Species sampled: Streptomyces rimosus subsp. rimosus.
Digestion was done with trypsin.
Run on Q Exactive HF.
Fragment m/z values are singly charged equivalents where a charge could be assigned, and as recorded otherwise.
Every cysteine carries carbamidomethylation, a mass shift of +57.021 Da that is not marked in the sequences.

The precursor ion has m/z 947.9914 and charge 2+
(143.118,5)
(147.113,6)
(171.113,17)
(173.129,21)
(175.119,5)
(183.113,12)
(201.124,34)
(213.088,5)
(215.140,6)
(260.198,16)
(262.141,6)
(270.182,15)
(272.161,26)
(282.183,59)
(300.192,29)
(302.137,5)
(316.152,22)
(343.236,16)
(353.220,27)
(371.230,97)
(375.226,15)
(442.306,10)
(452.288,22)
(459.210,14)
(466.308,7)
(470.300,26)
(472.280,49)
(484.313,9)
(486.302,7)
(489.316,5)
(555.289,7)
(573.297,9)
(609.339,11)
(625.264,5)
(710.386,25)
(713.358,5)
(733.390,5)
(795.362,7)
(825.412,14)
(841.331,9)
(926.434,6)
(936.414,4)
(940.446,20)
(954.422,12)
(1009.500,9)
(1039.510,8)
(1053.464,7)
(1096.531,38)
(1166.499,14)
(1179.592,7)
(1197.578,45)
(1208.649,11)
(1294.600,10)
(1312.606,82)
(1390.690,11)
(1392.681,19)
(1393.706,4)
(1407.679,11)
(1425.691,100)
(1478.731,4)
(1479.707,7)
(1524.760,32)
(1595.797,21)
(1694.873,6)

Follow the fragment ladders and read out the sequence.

The precursor's neutral mass is 1893.968 Da, given m/z 947.9914 and charge 2+.

y series, C-terminal end first, starting from the mass of water plus a proton (19.018):
y1 147.113: +128.095 = K
y2 260.198: +113.085 = L/I
y3 375.226: +115.028 = D
y4 472.280: +97.054 = P
y5 609.339: +137.059 = H
y6 710.386: +101.047 = T
y7 825.412: +115.026 = D
y8 940.446: +115.034 = D
y9 1039.510: +99.064 = V
y10 1096.531: +57.021 = G
y11 1197.578: +101.047 = T
y12 1312.606: +115.028 = D
y13 1425.691: +113.085 = L/I
y14 1524.760: +99.069 = V
y15 1595.797: +71.037 = A
y16 1694.873: +99.076 = V
End of the y ladder to MH+: 200.10 = tentatively L/I + S, or T + V, order unknown

b ladder from the N-terminus, baseline proton = 1.007:
b2 201.124: +200.117 = tentatively L/I + S, or T + V, order unknown
b3 300.192: +99.068 = V
b4 371.230: +71.038 = A
b5 470.300: +99.070 = V

What the steps support is [gap 200.117]VAVLDTGVDDTHPDLK; they leave the rest open. Any L could be I.

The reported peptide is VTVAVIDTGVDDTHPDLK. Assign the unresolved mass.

VT accounts for the 200.117 gap (calc. 200.116).
Calculated mass 1893.968 Da; observed 1893.968 Da.

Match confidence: secure, 99%
Assignments:
147.113,y1
260.198,y2
375.226,y3
472.280,y4
609.339,y5
710.386,y6
825.412,y7
940.446,y8
1039.510,y9
1096.531,y10
1197.578,y11
1312.606,y12
1425.691,y13
1524.760,y14
1595.797,y15
1694.873,y16
201.124,b2
300.192,b3
371.230,b4
470.300,b5
1294.600,y12-H2O
1407.679,y13-H2O
183.113,b2-H2O
282.183,b3-H2O
353.220,b4-H2O
452.288,b5-H2O
173.129,a2
343.236,a4
442.306,a5
143.118,int. VA-CO
171.113,int. VA
213.088,int. PD
270.182,int. VAV
272.161,int. TVA